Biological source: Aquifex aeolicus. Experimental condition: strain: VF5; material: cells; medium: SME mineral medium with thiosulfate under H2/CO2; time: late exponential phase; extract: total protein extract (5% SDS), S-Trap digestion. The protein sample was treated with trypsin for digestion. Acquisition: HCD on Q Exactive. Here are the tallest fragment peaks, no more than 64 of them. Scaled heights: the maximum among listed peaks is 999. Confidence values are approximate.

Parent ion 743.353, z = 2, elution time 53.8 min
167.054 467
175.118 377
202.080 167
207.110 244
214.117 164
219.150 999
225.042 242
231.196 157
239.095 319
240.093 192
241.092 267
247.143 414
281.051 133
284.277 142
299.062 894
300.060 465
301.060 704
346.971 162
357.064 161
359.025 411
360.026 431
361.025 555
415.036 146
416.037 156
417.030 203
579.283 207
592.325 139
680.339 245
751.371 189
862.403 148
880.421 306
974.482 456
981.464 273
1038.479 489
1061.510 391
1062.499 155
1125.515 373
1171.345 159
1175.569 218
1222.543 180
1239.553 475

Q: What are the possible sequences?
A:
1) FVNSGTEATM[Oxidation]SAVR, probability 0.99

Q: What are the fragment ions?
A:
175.118 → y1+
219.150 → a2+
247.143 → b2+
579.283 → y5+
680.339 → y6+
751.371 → y7+
862.403 → y8-H2O+
880.421 → y8+
974.482 → y10-CH4SO+
981.464 → y9+
1038.479 → y10+
1061.510 → y11-CH4SO+
1125.515 → y11+
1222.543 → y12-NH3+
1239.553 → y12+

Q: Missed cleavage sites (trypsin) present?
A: No.

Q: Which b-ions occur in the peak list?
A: b2.